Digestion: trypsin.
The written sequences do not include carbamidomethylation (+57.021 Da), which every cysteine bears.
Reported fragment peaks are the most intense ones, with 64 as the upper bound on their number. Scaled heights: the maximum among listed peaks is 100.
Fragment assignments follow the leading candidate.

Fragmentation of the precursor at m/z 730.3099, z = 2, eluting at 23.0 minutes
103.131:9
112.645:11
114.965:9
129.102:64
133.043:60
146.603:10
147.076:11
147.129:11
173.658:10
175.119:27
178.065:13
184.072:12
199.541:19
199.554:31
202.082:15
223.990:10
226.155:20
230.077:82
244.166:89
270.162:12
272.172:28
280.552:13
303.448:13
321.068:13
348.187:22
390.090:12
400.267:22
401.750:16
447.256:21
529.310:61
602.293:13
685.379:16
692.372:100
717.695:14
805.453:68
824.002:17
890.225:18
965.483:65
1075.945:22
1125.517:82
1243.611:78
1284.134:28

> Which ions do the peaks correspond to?
Imm-C(cam) 133.043
a(2) 147.076
y(1) 175.119
y(2) 272.172
y(3) 400.267
y(4) 529.310
y(5) 692.372
y(6) 805.453
y(7) 965.483
y(8) 1125.517

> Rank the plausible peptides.
SSCCCIYEKPR
Reliability: 0.99

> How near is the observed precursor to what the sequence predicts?
The computed m/z is 730.3100; the error is therefore -0.1 ppm.